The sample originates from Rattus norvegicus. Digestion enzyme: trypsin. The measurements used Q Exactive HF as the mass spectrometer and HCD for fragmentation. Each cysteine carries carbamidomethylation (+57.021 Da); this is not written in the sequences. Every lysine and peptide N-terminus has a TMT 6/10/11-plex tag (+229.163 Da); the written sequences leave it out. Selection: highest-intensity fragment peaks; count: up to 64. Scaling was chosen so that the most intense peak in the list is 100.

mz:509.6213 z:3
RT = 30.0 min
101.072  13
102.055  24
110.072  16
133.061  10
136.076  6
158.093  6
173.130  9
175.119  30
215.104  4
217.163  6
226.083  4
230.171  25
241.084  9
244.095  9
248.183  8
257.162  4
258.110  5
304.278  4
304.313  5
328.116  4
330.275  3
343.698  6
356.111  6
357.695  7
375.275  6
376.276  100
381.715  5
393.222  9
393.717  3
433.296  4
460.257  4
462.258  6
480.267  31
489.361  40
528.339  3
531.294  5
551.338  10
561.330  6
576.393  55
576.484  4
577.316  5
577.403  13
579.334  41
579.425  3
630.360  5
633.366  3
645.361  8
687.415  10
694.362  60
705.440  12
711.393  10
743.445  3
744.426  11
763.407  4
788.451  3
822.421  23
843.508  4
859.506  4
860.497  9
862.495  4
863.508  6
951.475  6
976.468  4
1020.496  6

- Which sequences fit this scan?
  YSVDQESLK
Confidence: near certain

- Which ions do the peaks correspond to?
  101.072 → imm. Q
102.055 → imm. E
136.076 → imm. Y
215.104 → internal VD
230.171 → tag ion
244.095 → internal DQ
258.110 → internal QE
376.276 → y1
462.258 → b2-H2O
480.267 → b2
489.361 → y2
551.338 → a3
561.330 → b3-H2O
576.393 → y3
579.334 → b3
694.362 → b4
705.440 → y4
822.421 → b5

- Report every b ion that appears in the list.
  b2, b3, b4 and b5.

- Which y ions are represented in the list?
  y1, y2, y3 and y4.

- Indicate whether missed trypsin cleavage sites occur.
  No.

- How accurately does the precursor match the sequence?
  The error is +1.8 ppm, given a calculated m/z of 509.6204.